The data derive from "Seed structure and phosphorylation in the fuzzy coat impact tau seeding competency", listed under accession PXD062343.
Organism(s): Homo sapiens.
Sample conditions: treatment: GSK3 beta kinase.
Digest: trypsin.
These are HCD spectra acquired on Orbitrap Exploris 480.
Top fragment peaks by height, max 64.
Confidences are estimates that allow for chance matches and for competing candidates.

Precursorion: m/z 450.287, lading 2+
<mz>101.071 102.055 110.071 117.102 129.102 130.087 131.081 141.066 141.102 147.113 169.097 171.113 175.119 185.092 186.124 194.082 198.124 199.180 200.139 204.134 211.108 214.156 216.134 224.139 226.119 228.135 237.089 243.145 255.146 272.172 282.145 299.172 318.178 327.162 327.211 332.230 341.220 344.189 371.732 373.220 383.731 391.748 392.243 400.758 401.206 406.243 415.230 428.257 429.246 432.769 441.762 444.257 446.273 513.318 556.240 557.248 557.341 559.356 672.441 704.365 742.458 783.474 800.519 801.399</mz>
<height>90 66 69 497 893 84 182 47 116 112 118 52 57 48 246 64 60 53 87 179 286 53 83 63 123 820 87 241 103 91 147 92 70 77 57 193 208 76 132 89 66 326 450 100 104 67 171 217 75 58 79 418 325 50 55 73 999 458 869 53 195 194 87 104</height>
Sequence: VQIINK(cam)K
Posterior probability: 70%
Not ruled out: none
Ions assigned:
129.10  y1-18
672.44  y5
228.14  b2
559.36  y4
392.24  y6-17(2+)
446.27  y3
211.11  b2-17
341.22  b3
783.47  y6-17
332.23  y2
147.11  y1
400.76  y6(2+)
101.07  imm. Q
200.14  a2
130.09  y1-17
429.25  y3-17